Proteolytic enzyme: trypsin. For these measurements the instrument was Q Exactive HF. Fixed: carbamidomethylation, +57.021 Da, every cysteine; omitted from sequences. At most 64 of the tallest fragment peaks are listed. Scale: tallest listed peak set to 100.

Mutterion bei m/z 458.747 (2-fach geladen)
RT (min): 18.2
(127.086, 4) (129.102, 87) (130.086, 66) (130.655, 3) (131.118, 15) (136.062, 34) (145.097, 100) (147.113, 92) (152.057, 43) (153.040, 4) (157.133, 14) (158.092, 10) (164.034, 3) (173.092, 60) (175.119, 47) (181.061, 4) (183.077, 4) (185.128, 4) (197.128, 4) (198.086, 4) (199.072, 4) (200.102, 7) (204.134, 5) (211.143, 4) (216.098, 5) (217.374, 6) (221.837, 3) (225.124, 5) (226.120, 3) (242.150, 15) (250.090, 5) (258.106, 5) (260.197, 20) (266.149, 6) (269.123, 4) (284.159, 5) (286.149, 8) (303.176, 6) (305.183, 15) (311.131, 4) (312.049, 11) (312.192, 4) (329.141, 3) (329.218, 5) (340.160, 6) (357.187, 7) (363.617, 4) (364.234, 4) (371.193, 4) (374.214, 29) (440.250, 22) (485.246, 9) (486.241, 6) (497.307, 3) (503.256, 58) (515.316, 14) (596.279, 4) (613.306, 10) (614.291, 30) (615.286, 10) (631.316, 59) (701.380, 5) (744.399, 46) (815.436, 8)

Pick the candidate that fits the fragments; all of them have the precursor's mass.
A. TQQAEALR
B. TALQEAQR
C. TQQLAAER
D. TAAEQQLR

B
Series b and y, matched ions: 2 for A, 8 for B, 2 for C and 4 for D.

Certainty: 99%
Annotated peaks: 145.097 a2 | 157.133 int. AL-CO | 158.092 y1-NH3 | 173.092 b2 | 175.119 y1 | 185.128 int. AL | 200.102 int. AQ | 242.150 int. LQ | 258.106 int. QE | 286.149 y2-NH3 | 303.176 y2 | 357.187 y3-NH3 | 371.193 int. LQE | 374.214 y3 | 485.246 y4-H2O | 503.256 y4 | 613.306 y5-H2O | 614.291 y5-NH3 | 631.316 y5 | 744.399 y6 | 815.436 y7